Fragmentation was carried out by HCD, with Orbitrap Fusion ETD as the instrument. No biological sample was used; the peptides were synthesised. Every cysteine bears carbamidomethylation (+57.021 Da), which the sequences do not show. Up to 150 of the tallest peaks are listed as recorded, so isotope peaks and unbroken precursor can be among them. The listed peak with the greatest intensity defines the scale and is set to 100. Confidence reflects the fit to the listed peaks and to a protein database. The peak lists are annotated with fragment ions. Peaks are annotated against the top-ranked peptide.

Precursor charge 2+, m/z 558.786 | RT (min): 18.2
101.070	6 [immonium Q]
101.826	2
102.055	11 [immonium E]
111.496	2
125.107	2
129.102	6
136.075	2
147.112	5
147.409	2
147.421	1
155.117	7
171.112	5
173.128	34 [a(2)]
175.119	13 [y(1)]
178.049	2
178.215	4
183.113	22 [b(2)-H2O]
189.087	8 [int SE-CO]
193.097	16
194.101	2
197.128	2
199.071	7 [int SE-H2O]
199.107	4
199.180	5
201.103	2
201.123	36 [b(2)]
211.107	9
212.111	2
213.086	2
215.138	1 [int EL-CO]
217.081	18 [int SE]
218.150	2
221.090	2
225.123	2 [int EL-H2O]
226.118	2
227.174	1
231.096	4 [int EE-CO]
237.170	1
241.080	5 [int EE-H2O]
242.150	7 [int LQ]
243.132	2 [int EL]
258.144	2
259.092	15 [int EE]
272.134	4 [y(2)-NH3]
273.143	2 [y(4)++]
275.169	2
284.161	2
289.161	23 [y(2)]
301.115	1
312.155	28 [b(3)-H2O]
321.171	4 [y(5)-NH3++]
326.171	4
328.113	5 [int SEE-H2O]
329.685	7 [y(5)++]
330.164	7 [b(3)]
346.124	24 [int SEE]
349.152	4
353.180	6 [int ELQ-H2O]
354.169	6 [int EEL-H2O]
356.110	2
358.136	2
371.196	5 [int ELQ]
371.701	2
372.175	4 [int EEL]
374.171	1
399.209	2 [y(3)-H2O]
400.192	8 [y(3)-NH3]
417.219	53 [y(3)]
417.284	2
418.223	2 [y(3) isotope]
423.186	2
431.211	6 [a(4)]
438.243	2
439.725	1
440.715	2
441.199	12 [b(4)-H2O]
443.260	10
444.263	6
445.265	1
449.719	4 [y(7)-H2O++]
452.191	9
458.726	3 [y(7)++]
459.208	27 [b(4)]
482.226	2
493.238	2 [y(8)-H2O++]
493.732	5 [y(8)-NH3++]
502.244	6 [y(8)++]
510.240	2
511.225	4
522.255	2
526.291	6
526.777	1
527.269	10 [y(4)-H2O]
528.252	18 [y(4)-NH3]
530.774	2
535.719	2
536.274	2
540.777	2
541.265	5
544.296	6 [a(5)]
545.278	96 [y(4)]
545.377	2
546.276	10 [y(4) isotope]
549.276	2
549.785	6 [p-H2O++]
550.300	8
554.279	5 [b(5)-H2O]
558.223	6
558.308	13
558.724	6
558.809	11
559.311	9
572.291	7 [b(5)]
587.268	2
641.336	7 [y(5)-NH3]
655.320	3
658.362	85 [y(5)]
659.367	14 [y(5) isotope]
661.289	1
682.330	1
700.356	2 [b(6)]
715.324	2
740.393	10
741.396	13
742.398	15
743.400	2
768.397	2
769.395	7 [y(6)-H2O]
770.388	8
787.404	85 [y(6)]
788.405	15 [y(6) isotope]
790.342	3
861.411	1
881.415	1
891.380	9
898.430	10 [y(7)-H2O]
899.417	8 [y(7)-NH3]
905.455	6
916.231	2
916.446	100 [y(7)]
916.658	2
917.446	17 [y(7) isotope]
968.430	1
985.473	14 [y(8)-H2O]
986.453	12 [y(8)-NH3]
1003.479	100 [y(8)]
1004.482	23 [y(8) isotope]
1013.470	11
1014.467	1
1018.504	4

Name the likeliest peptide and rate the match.
LSEELQQNR [0.99]

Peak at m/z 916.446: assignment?
The signal at m/z 916.446 is annotated y(7): the last 7 residues (EELQQNR), charge 1+.

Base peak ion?
It is y(8) at m/z 1003.479: the last 8 residues (SEELQQNR), charge 1+.

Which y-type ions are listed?
y1, y2, y3, y4, y5, y6, y7 and y8.